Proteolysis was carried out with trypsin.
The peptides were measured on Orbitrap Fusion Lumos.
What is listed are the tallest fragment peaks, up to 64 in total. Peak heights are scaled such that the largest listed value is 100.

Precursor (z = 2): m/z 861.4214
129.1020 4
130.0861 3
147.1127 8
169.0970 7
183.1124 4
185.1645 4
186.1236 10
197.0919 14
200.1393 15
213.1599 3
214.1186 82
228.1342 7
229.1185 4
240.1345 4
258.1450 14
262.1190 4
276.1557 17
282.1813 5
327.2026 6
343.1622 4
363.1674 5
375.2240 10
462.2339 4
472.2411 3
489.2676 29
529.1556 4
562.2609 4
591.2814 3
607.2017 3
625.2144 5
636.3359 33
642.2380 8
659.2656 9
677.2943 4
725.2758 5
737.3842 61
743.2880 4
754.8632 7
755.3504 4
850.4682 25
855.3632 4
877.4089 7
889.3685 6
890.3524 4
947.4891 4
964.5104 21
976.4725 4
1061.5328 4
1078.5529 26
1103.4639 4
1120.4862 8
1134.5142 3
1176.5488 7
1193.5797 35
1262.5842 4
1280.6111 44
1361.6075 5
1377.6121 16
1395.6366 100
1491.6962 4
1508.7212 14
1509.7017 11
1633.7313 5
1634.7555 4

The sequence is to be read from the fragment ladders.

Precursor neutral mass is 1720.828 Da (m/z 861.4214, charge state 2+).

We read the y series from the C-terminus, starting from water plus a proton (19.018):
y1 147.1127: +128.0949 = K
y2 276.1557: +129.0430 = E
y3 375.2240: +99.0683 = V
y4 489.2676: +114.0436 = N
y5 636.3359: +147.0683 = F
y6 737.3842: +101.0483 = T
y7 850.4682: +113.0840 = L/I
y8 964.5104: +114.0422 = N
y9 1078.5529: +114.0425 = N
y10 1193.5797: +115.0268 = D
y11 1280.6111: +87.0314 = S
y12 1395.6366: +115.0255 = tentatively D
y13 1508.7212: +113.0846 = L/I
Taking the last y ion from MH+ leaves 213.11 = a mass that would fit G + R, or N + V

From the N-terminus, the b series, with one proton (1.007) as its origin:
b2 214.1186: +213.1113 = a mass that would fit G + R, or N + V
b3 327.2026: +113.0840 = L/I

So far the sequence reads <gap 213.1113>L<gap 115.0255>SDNNLTFNVEK, with masses in place of the unread parts. L is written for L/I.

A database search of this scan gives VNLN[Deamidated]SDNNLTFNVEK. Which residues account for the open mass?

VN weighs 213.111, for the gap of 213.1113.
N[Deamidated] weighs 115.027, for the gap of 115.0255.
The whole peptide comes to 1720.827 Da, against 1720.828 measured.

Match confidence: high, 99%
Ions assigned: 147.1127 [y_1] | 276.1557 [y_2] | 375.2240 [y_3] | 489.2676 [y_4] | 636.3359 [y_5] | 737.3842 [y_6] | 850.4682 [y_7] | 964.5104 [y_8] | 1078.5529 [y_9] | 1193.5797 [y_10] | 1280.6111 [y_11] | 1395.6366 [y_12] | 1508.7212 [y_13] | 754.8632 [y_13++] | 214.1186 [b_2] | 327.2026 [b_3] | 129.1020 [y_1-H2O] | 130.0861 [y_1-NH3] | 258.1450 [y_2-H2O] | 472.2411 [y_4-NH3] | 947.4891 [y_8-NH3] | 1061.5328 [y_9-NH3] | 1176.5488 [y_10-NH3] | 1491.6962 [y_13-NH3] | 197.0919 [b_2-NH3] | 186.1236 [a_2] | 200.1393 [int(NL-CO)] | 228.1342 [int(NL)] | 229.1185 [int(LN[Deamidated])] | 262.1190 [int(FN)] | 343.1622 [int(NLN[Deamidated])] | 363.1674 [int(TFN)] | 462.2339 [int(TFNV)]